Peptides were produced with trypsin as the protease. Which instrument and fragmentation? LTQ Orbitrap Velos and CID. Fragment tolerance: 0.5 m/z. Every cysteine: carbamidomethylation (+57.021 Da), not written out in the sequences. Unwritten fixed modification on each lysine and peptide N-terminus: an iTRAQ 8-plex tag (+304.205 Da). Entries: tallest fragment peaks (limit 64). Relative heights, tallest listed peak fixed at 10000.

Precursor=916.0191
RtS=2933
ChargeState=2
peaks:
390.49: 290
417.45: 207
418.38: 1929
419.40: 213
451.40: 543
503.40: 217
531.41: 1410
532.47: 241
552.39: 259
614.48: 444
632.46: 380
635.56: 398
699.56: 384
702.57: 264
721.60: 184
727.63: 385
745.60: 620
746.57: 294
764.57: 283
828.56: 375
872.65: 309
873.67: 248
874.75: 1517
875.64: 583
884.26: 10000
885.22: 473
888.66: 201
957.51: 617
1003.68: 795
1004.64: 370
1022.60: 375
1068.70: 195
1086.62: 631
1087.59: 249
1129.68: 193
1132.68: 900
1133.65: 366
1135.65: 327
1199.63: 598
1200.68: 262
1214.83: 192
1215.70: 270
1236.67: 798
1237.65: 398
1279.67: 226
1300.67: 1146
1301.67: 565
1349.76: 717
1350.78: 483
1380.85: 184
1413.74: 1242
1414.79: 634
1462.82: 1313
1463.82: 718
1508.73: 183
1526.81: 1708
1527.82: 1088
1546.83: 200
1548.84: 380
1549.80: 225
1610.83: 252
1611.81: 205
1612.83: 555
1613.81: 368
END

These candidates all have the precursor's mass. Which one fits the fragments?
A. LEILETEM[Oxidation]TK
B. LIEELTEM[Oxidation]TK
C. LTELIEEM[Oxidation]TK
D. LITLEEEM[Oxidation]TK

Option D.

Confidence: 99%
Annotated peaks:
390.49	a1
418.38	b1
419.40	b1 isotope
451.40	y1
503.40	a2
531.41	b2
532.47	b2 isotope
552.39	y2
614.48	b3-18
632.46	b3
699.56	y3
727.63	b4-18
745.60	b4
746.57	b4 isotope
828.56	y4
874.75	b5
875.64	b5 isotope
957.51	y5
1003.68	b6
1004.64	b6 isotope
1086.62	y6
1087.59	y6 isotope
1132.68	b7
1133.65	b7 isotope
1199.63	y7
1200.68	y7 isotope
1279.67	b8
1300.67	y8
1301.67	y8 isotope
1380.85	b9
1413.74	y9
1414.79	y9 isotope